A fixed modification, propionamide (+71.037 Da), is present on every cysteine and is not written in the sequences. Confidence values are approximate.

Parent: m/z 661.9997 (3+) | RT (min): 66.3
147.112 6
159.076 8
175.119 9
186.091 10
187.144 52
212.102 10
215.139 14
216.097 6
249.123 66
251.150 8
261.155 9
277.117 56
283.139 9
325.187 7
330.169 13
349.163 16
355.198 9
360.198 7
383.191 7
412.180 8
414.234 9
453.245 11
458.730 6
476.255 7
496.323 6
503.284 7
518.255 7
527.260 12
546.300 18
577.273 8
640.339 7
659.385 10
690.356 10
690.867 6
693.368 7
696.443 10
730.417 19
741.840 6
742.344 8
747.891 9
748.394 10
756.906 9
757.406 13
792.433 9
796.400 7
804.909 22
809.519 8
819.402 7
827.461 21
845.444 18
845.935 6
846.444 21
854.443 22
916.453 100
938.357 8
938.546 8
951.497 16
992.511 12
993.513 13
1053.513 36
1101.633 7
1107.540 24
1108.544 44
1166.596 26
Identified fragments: y7 (916.453); a2 (249.123); b2 (277.117); int(TI-CO) (187.144); y8 (1053.513); y9 (1166.596); y14^2 (854.443); y13^2 (804.909); y14-H2O^2 (845.444); y2 (349.163); int(TI) (215.139); y8^2 (527.260); y12^2 iso1 (748.394); y5 (690.356); y12^2 (747.891); y1 (175.119); int(LH) (251.150); y4 (577.273); int(PEIVEC) (742.344); y13-NH3^2 (796.400); y6 (819.402); y8-H2O^2 (518.255); y10^2 (640.339); int(NT) (216.097); y7^2 (458.730); y11^2 (690.867); y14-NH3^2 (845.935)
Candidates: {"FEVNNTILHPEIVECR": "highly likely"}
PTMs: only the fixed ones
Formula: C87H138N24O27S
Theoretical neutral mass: 1982.9884 Da
Mass error: -5.6 ppm
Bonds covered: 13 of 15
Observed mass: 1982.977 Da
Residues the ladder does not order: F1-E2, V13-E14

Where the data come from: Sampled organism(s): Homo sapiens. The sample: material: brain tissue, Brodmann area 39; extract: sarkosyl-insoluble fraction; clinical group: Pick's disease. Protease for the digest: trypsin. Precursors were fragmented using HCD; instrument: Q Exactive HF.